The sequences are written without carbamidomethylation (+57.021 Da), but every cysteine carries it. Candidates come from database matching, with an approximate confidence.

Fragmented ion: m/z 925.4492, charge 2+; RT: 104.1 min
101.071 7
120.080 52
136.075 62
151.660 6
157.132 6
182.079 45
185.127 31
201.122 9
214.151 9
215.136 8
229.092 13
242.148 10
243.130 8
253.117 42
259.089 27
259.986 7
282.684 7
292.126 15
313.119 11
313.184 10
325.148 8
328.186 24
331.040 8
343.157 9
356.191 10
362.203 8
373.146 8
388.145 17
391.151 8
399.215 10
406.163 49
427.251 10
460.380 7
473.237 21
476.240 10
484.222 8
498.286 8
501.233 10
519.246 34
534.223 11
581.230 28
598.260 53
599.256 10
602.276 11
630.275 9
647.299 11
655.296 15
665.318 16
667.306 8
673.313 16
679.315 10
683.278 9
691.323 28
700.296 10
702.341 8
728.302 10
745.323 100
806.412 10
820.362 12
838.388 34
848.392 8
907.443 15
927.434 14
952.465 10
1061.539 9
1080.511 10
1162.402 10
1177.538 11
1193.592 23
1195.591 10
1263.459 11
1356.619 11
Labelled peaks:
mz,ion
182.079,y1 +Y
253.117,y2 +A
259.089,b2 +EE
406.163,b3 +F
519.246,b4 +L
691.323,b6 +TA
838.388,b7 +F
1193.592,b10 +LQN
1356.619,b11 +Y
388.145,b3-H2O
501.233,b4-H2O
602.276,b5-H2O
673.313,b6-H2O
1061.539,b9-H2O
313.184,int QLA
356.191,int LQN
362.203,int FLT
534.223,int QNYQ
101.071,Q immonium
120.080,F immonium
136.075,Y immonium
Rank 1: EEFLTAFLQNYQLAY - secure, 99%
Modifications: none | Precursor error: -5.2 ppm | Matched intensity: 43% | Backbone bonds with an ion: 9 of 14 | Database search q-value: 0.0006 | Taxon: Homo sapiens | Observed mass: 1848.884 Da | Residues the ladder does not order: T5-A6, L8-N10, Q12-L13

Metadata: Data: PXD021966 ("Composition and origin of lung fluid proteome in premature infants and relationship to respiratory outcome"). Sampled organism(s): Homo sapiens. Conditions of this sample: material: tracheal aspirate; clinical group: intubated premature infant with lung injury. The proteins were cleaved with trypsin. MS instrument: Q Exactive | fragmentation: HCD.